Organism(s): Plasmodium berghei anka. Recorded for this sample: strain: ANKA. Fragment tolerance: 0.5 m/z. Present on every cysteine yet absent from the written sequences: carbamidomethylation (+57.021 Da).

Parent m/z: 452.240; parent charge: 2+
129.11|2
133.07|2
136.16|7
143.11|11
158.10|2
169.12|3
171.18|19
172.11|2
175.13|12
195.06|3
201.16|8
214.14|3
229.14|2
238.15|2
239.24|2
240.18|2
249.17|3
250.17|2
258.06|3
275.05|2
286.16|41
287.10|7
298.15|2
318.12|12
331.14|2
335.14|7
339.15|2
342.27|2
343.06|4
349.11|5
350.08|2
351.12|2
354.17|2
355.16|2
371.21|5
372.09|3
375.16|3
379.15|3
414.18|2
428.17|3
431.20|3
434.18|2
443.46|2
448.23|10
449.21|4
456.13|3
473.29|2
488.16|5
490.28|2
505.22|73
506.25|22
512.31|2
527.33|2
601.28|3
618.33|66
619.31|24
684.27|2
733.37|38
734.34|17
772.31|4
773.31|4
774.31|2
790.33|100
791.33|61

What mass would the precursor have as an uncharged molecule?
From (m/z − 1.00728) × 2 we get 902.465 Da.

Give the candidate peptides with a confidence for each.
- IGDLGLCR 99%

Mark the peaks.
y7 790.33, y4 505.22, y5 618.33, y7+i 791.33, b3 286.16, y6 733.37, y5+i 619.31, y4+i 506.25, b2 171.18, y6+i 734.34, y1 175.13, y2-NH3 318.12, a2 143.11, y3 448.23, y2 335.14, a4 371.21, y7-H2O 772.31, y3+i 449.21, a3 258.06, y5-NH3 601.28, y3-NH3 431.20, y1-NH3 158.10

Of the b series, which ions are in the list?
b2 and b3.

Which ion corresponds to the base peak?
m/z 790.33 is assigned as y7, that is, the last 7 residues (GDLGLCR), charge 1+.